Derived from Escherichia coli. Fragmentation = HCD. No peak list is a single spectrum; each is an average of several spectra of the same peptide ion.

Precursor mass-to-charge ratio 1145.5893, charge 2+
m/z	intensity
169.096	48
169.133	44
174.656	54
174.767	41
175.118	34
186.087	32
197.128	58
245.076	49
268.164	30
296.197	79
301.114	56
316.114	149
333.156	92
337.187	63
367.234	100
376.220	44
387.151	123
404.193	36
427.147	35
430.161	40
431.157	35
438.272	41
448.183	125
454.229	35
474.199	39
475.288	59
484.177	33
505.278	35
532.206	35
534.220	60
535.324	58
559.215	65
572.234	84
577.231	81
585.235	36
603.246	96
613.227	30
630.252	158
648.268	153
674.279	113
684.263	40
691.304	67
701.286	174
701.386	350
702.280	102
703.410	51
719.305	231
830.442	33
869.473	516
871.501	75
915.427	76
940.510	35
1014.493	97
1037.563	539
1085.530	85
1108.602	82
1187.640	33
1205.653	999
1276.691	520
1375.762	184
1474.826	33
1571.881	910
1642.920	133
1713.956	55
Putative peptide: (+58.01)-FGQGEAAPVVAPAPAPAPEVQTK
Certainty: 0.99
Competing matches: -
Modified residues: carboxymethylation on the N-terminus | Elemental formula: C103H160N26O33 | Calculated monoisotopic mass: 2289.1641 Da | Matched intensity: 82% | Backbone bonds with an ion: 15 of 22 | From protein: Outer membrane protein A (ompA, P0A910) | Protein positions: 191-213 | Organism: Escherichia coli
Assigned peaks:
169.096	internal AP
169.133	internal PV-CO
186.087	internal GQ
197.128	internal PV
268.164	internal APV
296.197	internal PVV
337.187	internal APAP
367.234	internal APVV
376.220	y3
431.157	b4-NH3
448.183	b4
454.229	internal PEVQ
475.288	y4
505.278	internal PAPAPA
535.324	internal PVVAPA
559.215	b5-H2O
577.231	b5
630.252	b6-H2O
648.268	b6
691.304	a7
701.286	b7-H2O
701.386	y6
702.280	b7-NH3
719.305	b7
869.473	y8
915.427	b9
940.510	y9
1014.493	b10
1037.563	y10
1085.530	b11
1108.602	y11
1187.640	y12-H2O
1205.653	y12
1276.691	y13
1375.762	y14
1474.826	y15
1571.881	y16
1642.920	y17
1713.956	y18